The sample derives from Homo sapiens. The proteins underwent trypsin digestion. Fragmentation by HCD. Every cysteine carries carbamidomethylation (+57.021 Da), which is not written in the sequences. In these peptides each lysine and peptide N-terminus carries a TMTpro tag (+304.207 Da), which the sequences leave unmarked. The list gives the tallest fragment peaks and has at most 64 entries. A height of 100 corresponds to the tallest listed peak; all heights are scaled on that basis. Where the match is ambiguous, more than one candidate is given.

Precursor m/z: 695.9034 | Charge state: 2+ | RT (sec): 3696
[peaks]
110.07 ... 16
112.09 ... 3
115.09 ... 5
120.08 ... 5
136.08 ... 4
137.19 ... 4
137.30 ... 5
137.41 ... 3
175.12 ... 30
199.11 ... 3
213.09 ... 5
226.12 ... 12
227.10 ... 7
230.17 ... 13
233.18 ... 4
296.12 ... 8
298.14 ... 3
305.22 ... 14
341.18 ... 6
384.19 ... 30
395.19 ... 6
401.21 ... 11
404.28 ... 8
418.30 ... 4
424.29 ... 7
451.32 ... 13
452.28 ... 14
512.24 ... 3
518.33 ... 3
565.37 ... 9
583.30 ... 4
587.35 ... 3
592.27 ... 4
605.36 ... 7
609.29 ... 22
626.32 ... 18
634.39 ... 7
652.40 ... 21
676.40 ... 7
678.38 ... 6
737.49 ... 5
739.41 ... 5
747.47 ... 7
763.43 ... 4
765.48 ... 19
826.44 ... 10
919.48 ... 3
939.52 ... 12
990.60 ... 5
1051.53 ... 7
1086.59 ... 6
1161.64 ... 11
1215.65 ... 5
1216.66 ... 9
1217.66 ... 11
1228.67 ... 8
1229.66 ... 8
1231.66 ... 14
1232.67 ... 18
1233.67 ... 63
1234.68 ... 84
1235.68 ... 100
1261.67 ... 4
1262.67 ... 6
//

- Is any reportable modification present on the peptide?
  No reportable modification.

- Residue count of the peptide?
  Its length is 9 residues.

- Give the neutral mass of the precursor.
  1389.792 Da, obtained as 2 × (m/z − 1.00728).

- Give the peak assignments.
  175.12 y1
401.21 y3
626.32 y5
739.41 y6
826.44 y7
939.52 y8
452.28 b1
565.37 b2
652.40 b3
765.48 b4
990.60 b6
384.19 y3-NH3
609.29 y5-NH3
634.39 b3-H2O
747.47 b4-H2O
424.29 a1
737.49 a4
112.09 imm(R-NH3)
120.08 imm(F)
305.22 tag ion

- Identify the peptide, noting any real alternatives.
  FLSLPQPER
Estimated probability: 0.99

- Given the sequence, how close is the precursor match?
  The mass error is -1.3 ppm, as the calculated m/z is 695.9043.

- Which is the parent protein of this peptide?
  DNA-binding protein SATB1 (SATB1, Q01826), residues 555 to 563.